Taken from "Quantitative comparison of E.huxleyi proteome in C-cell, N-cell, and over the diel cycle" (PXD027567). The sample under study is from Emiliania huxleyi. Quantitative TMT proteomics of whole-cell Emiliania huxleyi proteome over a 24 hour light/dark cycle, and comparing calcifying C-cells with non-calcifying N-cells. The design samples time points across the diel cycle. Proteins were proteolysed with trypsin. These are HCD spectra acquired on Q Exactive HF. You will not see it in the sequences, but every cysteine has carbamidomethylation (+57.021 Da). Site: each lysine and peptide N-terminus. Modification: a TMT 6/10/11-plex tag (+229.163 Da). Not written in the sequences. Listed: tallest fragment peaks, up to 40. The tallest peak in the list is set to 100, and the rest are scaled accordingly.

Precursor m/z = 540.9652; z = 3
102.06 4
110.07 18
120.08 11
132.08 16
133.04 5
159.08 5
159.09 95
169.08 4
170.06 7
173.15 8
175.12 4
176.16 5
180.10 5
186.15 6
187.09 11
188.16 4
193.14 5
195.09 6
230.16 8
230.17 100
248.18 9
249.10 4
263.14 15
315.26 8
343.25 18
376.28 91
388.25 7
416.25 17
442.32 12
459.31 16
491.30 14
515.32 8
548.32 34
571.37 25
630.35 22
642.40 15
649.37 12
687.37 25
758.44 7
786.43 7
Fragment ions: {"376.28": "y1 +K", "491.30": "y2 +D", "548.32": "y3 +G", "649.37": "y4 +T", "416.25": "b1 +W", "515.32": "b2 +V", "630.35": "b3 +D", "687.37": "b4 +G", "786.43": "b5 +V", "388.25": "a1", "758.44": "a5", "159.08": "int(TG)", "159.09": "imm. W", "230.17": "tag ion"}
Shortlist:
1. WVDGVWTGDK, 99%
Monoisotopic mass: 1619.8713 Da | Precursor error: +1.5 ppm | Matched intensity: 64% | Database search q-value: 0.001 | Precursor neutral mass: 1619.874 Da